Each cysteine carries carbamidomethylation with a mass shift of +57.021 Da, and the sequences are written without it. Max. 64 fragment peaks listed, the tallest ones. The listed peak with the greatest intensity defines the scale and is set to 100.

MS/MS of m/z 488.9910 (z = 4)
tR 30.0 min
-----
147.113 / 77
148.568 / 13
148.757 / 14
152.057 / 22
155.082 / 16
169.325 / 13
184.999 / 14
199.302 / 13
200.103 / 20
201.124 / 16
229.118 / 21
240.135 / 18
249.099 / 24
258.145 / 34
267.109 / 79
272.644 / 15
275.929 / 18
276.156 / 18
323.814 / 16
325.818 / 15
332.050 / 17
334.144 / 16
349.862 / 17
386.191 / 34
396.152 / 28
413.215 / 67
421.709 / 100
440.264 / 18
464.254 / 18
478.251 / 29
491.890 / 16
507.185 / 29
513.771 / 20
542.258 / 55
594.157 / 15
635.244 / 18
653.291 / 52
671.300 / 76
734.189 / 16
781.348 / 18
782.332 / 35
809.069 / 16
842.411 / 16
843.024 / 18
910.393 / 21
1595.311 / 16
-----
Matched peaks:
y1	147.113
int AQ	200.103
int EH-H2O	249.099
y2-H2O	258.145
int EH	267.109
y2	276.156
b6^2	386.191
int EEH	396.152
y3	413.215
b7^2	421.709
b8^2	478.251
b9^2	513.771
y4	542.258
y5-H2O	653.291
y5	671.300
y6-H2O	781.348
y6-NH3	782.332
b7	842.411
y7-NH3	910.393
Interpretation: RREEAEAIAQQEEHEK
ID confidence: secure, 99%
Modifications: none
Theoretical neutral mass: 1951.9348 Da
Mass error: +0.1 ppm
Backbone bonds with an ion: 9 of 15
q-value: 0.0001
Measured neutral mass: 1951.935 Da

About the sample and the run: The enzyme used for digestion was trypsin. Acquisition instrument: Q Exactive.